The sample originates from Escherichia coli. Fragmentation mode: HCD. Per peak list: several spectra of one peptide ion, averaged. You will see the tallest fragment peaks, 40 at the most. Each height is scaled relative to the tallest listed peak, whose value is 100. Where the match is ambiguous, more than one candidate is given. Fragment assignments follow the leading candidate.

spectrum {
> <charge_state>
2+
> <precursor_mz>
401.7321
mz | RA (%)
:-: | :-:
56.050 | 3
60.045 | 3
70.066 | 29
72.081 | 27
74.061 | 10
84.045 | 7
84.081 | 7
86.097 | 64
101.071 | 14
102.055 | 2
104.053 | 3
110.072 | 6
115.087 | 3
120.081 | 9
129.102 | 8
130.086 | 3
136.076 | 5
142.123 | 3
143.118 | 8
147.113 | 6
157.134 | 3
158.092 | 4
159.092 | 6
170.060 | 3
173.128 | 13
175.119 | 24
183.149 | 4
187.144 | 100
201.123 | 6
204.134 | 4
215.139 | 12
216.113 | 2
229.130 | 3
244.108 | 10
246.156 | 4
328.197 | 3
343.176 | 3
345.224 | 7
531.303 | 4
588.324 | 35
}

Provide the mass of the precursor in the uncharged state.
801.450 Da, which is the difference m/z − 1.00728 multiplied by 2.

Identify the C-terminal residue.
R, that is, arginine.

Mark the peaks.
72.081,imm. V
74.061,a1
86.097,imm. L/I
158.092,y1-NH3
159.092,imm. W
175.119,y1
187.144,a2
215.139,b2
216.113,internal GW-CO
229.130,y2-NH3
244.108,internal GW
246.156,y2
328.197,y3-NH3
343.176,internal GWV
345.224,y3
531.303,y4
588.324,y5

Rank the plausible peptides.
TLGWVAR [99%]

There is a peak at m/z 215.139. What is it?
Ion b2 is the peak at m/z 215.139: the first 2 residues (TL), charge 1+.

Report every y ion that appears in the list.
y1, y2, y3, y4 and y5.